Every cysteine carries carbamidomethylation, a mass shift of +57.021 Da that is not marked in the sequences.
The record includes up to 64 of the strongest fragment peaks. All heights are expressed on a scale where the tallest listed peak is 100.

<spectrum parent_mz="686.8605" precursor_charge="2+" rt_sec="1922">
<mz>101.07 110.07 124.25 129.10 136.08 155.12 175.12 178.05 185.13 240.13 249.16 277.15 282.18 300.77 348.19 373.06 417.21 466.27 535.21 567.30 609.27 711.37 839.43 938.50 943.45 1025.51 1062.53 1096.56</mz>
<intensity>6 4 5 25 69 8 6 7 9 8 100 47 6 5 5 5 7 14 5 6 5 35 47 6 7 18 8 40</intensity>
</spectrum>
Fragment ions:
* 185.13 = y1+
* 282.18 = y2+
* 466.27 = y4+
* 711.37 = y7+
* 839.43 = y8+
* 938.50 = y9+
* 1096.56 = y11+
* 277.15 = b2+
* 348.19 = b3+
* 417.21 = b4-H2O+
* 249.16 = a2+
* 101.07 = immonium Q
* 136.08 = immonium Y
Suggested sequence: YIASVQGSTPSPR(+10)
Confidence: 99%
Calculated mass: 1371.7022 Da; Share of listed intensity explained: 77%; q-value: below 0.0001; Protein match: E3 SUMO-protein ligase RanBP2 (RANBP2, P49792); Neutral mass: 1371.706 Da; Order taken from the database: Y1-I2, G7-T9, P10-S11

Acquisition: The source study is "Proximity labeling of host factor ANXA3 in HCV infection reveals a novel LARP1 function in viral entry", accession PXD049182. Conditions of this sample: organism: Homo sapiens; hepatitis C virus; strain: Huh7.5; material: cell lysate streptavidin pull-down; extract: biotinylated proteins, streptavidin enrichment, in-gel trypsin digest. The proteins underwent trypsin digestion. Instrument: Q Exactive, HCD.